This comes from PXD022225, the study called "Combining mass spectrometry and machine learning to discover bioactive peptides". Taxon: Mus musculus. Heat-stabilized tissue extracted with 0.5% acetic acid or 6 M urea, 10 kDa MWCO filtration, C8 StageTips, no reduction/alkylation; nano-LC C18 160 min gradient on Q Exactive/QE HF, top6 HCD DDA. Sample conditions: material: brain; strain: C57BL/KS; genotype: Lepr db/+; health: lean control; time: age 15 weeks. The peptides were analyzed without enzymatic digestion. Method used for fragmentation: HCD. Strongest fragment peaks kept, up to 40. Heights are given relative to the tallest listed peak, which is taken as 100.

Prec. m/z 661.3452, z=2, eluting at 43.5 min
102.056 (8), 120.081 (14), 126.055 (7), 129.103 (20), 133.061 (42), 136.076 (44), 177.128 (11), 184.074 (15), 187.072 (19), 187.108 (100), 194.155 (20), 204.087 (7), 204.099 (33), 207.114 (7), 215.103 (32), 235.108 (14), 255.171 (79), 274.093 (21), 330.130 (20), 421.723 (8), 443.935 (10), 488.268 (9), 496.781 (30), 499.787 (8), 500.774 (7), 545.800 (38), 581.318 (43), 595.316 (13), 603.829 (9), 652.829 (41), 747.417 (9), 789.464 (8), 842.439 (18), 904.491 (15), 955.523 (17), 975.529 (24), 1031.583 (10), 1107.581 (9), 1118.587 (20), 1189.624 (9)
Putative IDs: {"DVDIRKDLYAN": "99%"}
Precursor mass error: +6.4 ppm | Explained intensity: 60% | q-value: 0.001 | Order taken from the database: I4-D7
Ions assigned: {"y1": 133.06, "imm. Y": 136.08, "y2-NH3": 187.07, "a2": 187.11, "y2": 204.10, "internal YA-CO": 207.11, "b2": 215.10, "internal YA": 235.11, "b3": 330.13, "b7++": 421.72, "y8-NH3++": 488.27, "y8++": 496.78, "b10++": 595.32, "y10++": 603.83, "p-NH3++": 652.83, "b7": 842.44, "b8": 955.52, "y8-NH3": 975.53, "y9": 1107.58, "b9": 1118.59, "b10": 1189.62}